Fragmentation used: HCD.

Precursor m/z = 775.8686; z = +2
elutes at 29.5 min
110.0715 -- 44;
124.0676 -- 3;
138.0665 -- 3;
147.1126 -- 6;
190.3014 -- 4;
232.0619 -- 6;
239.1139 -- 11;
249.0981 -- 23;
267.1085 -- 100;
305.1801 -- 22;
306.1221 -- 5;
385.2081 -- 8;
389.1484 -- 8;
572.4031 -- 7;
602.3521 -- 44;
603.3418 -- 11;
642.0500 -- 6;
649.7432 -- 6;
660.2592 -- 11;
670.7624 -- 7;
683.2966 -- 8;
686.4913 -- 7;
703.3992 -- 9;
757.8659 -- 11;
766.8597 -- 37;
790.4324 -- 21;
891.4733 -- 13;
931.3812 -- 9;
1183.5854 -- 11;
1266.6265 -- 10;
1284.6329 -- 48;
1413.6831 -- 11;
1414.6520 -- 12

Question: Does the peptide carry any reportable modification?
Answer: Negative.

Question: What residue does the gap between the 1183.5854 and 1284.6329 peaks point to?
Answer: That is a gap of 101.0475, so it matches threonine (T) (residue mass 101.0477).

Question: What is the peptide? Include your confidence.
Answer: HETYETSTPSLSAK - very high, 99%

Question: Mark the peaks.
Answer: 110.07 (H immonium); 147.11 (y1); 239.11 (a2); 249.10 (b2-H2O); 267.11 (b2); 305.18 (y3); 385.21 (internal PSLS); 602.35 (y6); 660.26 (b5); 703.40 (y7); 766.86 (p-H2O 2+); 790.43 (y8); 891.47 (y9); 931.38 (b8-H2O); 1183.59 (y11); 1266.63 (y12-H2O); 1284.63 (y12); 1413.68 (y13)

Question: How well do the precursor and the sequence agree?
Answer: Computed m/z 775.8703, giving -2.2 ppm error.

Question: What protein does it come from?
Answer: G protein-activated inward rectifier potassium channel 2 (KCNJ6, P48051), residues 355 to 368.